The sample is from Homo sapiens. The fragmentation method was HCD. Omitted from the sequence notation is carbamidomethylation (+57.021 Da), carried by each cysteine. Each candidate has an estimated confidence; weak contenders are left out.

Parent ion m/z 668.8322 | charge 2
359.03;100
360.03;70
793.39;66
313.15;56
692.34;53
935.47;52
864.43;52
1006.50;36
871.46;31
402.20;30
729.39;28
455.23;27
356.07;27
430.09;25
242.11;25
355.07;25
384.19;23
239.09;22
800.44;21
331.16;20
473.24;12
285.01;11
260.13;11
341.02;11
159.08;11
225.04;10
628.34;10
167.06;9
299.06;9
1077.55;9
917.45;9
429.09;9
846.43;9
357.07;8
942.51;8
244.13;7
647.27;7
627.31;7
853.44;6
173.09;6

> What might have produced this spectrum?
- SATAAAATGGM[Oxidation]ANVK - 0.99

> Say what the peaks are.
b2 at 159.08 | b3-H2O at 242.11 | internal ATA at 244.13 | b3 at 260.13 | b4-H2O at 313.15 | b4 at 331.16 | b5-H2O at 384.19 | b5 at 402.20 | b6-H2O at 455.23 | b6 at 473.24 | b8-H2O at 627.31 | y7-CH4SO at 628.34 | y7 at 692.34 | y8-CH4SO at 729.39 | y8 at 793.39 | y9-H2O at 846.43 | y9 at 864.43 | y10-CH4SO at 871.46 | y10-H2O at 917.45 | y10 at 935.47 | y11-CH4SO at 942.51 | y11 at 1006.50 | y12 at 1077.55

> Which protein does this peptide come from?
DNA repair protein complementing XP-A cells (XPA, P23025), residues 49 to 63.

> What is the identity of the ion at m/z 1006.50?
m/z 1006.50 corresponds to y11, i.e. the last 11 residues (AAATGGMANVK), charge 1+.

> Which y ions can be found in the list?
y7, y8, y9, y10, y11 and y12.

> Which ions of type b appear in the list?
b2, b3, b4, b5 and b6.